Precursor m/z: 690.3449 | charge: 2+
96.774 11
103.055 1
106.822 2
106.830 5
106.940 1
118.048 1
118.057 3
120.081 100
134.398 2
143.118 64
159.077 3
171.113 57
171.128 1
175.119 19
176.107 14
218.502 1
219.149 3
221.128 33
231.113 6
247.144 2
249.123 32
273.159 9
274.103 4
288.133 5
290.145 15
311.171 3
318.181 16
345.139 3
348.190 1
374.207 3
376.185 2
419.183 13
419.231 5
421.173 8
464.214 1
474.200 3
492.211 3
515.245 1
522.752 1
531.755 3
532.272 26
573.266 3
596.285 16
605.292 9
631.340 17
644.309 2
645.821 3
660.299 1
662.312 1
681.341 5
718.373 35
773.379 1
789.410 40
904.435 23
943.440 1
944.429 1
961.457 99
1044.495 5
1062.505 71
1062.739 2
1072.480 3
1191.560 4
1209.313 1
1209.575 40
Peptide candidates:
1) AVFTGDASVLEDR (prob. 99%)
Mods: none
Matched intensity: 89%
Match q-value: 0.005
Neutral mass: 1378.675 Da
Termini: one end was not made by the enzyme
Stretches of unproven order: A1-V2, L10-E11
Fragment annotation: {"imm. F": 120.081, "y9": 961.457, "y10": 1062.505, "a2": 143.118, "b2": 171.113, "y11": 1209.575, "y7": 789.410, "y6": 718.373, "int. FT-28": 221.128, "int. FT": 249.123, "y4": 532.272, "y8": 904.435, "y1": 175.119, "y5": 631.340, "y11-18(2+)": 596.285, "b3": 318.181, "y2": 290.145, "y11(2+)": 605.292, "int. FTGD": 421.173, "int. FT-18": 231.113, "parent-18(2+)": 681.341, "b4": 419.231, "y10-18": 1044.495, "int. TGD": 274.103, "y11-18": 1191.560, "y10(2+)": 531.755, "y12-18(2+)": 645.821, "int. VF-28": 219.149, "b6-18": 573.266, "int. TGDA": 345.139, "int. TG": 159.077, "int. VF": 247.144, "b7-18": 644.309, "y9-17": 944.429, "y4-17": 515.245, "b7": 662.312, "y10-18(2+)": 522.752, "y9-18": 943.440, "int. VFT": 348.190}

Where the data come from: Proteins were cut into peptides with trypsin. The instrument was Q Exactive, and the fragmentation method was HCD.